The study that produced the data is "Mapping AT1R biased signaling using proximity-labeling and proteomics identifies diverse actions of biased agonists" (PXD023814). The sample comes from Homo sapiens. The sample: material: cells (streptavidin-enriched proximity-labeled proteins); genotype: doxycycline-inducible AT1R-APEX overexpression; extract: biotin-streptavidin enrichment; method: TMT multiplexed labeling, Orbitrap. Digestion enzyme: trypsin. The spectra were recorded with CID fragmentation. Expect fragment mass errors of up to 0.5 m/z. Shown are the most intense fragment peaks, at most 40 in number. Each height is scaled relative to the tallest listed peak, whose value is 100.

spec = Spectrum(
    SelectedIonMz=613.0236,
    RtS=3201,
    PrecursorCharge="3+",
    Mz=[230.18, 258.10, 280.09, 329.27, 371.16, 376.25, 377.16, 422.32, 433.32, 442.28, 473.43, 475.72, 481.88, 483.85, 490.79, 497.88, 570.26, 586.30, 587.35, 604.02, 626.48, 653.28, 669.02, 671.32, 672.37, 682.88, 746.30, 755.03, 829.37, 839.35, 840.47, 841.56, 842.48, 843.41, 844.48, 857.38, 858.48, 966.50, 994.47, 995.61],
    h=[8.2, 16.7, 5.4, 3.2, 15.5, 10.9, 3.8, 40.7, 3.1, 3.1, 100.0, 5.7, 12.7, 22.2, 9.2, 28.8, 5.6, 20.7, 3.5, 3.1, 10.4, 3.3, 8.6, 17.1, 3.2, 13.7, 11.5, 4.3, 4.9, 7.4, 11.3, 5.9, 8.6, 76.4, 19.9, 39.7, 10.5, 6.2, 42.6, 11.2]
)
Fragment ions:
376.25 y1 +K(+229.16)
473.43 y2 +P
586.30 y3 +L
746.30 y4 +C(+57.02)
843.41 y5 +P
422.32 y5++
490.79 y6++ +H
755.03 y10++
329.27 b1 +(+229.16)-V
442.28 b2 +I
570.26 b3 +Q
671.32 b4 +T
857.38 b5 +W
994.47 b6 +H
497.88 b6++
626.48 b8++ +PC(+57.02)
682.88 b9++ +L
653.28 b4-H2O
839.35 b5-H2O
377.16 y1 isotope
587.35 y3 isotope
672.37 b4 isotope
844.48 y5 isotope
858.48 b5 isotope
995.61 b6 isotope
Candidates, best first:
1) (+229.16)-VIQTWHPC(+57.02)LPK(+229.16)	99%
Mods: a TMT 6/10/11-plex tag on the N-terminus, carbamidomethylation on C8 and a TMT 6/10/11-plex tag on K11 | Mass error: +0.2 ppm | Matched intensity: 78% | Source protein: Phospholipid scramblase 1 (PLSCR1, O15162) | Position in protein: 206-216 | Specificity: one end was not made by the enzyme | Order not shown by the fragments: none